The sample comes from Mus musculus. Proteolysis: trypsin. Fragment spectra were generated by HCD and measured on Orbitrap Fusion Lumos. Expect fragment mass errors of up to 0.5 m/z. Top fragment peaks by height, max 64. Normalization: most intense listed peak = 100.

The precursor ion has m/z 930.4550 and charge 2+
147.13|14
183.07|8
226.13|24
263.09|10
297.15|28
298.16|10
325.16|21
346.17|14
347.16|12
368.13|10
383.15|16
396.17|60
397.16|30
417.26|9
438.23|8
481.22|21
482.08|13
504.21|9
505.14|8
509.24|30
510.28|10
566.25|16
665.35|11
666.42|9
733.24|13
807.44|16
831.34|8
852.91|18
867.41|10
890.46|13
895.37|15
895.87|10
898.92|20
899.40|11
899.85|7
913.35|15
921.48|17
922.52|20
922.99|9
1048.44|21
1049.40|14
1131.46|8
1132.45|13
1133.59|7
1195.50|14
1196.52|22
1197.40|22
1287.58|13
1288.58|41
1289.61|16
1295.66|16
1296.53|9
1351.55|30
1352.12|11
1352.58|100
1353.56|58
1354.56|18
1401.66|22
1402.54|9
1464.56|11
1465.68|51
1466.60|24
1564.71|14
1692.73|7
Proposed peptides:
#1 APQVIGVM(+15.99)QSQNSSAGNR [99%]
PTMs: oxidation on M8 | Molecular formula: C74H126N26O28S | Theoretical neutral mass: 1858.8956 Da | Matched intensity: 29% | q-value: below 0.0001 | Species: Mus musculus | Stretches of unproven order: P2-Q3, Q9-S13, G16-R18
Assignments:
y3+: 346.17
y4+: 417.26
y5+: 504.21
y10+: 1048.44
y11+: 1195.50
y13+: 1351.55
y14+: 1464.56
y17++: 895.37
b3+: 297.15
b4+: 396.17
b5+: 509.24
b6+: 566.25
b7+: 665.35
a4+: 368.13
a5+: 481.22
p-H2O++: 921.48
b5+ M+1: 510.28
y10+ M+1: 1049.40